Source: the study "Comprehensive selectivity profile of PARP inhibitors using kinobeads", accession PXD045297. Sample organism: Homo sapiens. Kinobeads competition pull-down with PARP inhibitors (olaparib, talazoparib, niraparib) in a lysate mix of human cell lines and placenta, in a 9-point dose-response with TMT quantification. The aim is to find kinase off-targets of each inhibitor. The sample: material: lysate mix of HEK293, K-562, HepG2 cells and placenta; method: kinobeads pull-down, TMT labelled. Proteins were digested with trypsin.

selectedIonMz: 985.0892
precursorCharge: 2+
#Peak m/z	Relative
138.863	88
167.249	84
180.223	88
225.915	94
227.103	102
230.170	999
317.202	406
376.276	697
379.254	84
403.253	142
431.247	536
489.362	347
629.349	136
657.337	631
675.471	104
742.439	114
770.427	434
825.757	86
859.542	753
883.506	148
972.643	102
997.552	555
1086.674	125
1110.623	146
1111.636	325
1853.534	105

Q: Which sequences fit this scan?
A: (+229.16)-SNPELLNLPSSVIK(+229.16) [99%]

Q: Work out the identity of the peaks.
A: {"227.10": "int PE", "230.17": "intact tag", "317.20": "b1", "376.28": "y1", "403.25": "a2", "431.25": "b2", "489.36": "y2", "629.35": "a4", "657.34": "b4", "675.47": "y4", "770.43": "b5", "859.54": "y6", "883.51": "b6", "972.64": "y7", "997.55": "b7", "1086.67": "y8", "1110.62": "b8"}